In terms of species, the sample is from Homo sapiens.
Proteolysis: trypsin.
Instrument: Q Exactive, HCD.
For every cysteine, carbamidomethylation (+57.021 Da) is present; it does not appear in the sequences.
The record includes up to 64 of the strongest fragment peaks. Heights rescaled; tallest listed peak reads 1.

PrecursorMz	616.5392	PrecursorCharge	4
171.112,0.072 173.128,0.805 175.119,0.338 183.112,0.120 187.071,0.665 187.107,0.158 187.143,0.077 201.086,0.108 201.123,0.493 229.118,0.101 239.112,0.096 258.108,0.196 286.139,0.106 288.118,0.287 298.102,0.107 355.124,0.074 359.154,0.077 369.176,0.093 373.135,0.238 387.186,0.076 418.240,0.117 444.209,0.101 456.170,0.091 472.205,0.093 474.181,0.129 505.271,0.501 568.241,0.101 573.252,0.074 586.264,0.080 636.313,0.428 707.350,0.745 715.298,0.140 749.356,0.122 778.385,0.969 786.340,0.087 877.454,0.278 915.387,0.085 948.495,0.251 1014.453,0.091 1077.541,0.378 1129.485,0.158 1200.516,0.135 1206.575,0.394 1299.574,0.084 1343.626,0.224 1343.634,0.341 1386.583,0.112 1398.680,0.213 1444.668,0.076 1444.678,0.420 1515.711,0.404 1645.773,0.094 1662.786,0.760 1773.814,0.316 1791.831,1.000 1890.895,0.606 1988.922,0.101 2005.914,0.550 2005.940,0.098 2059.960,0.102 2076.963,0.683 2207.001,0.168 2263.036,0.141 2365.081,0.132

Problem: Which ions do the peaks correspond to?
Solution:
ion	m/z
int. AV	171.11
a2	173.13
y1	175.12
b2-18	183.11
int. GE	187.07
int. EA	201.09
b2	201.12
int. VE	229.12
int. TH	239.11
int. GEA	258.11
int. ADV	286.14
int. TGE	288.12
int. TGEA	359.15
b4-18	369.18
int. GEAD	373.14
b4	387.19
y3	418.24
y4	505.27
b6	573.25
y5	636.31
y6	707.35
y14-18^2	749.36
y7	778.39
y8	877.45
y9	948.50
b20-18^2	1014.45
y10	1077.54
y11	1206.58
y12	1343.63
y13	1444.68
y14	1515.71
y15-17	1645.77
y15	1662.79
y16-18	1773.81
y16	1791.83
y17	1890.90
y18	2005.94
y19	2076.96
y21	2263.04

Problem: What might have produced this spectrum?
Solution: VTGEADVEFATHEEAVAAMSKDR, very strong

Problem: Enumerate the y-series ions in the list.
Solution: y1, y3, y4, y5, y6, y7, y8, y9, y10, y11, y12, y13, y14, y15, y16, y17, y18, y19 and y21.

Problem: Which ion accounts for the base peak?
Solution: m/z 1791.831 is due to y16, that is, the last 16 residues (EFATHEEAVAAMSKDR), charge 1+.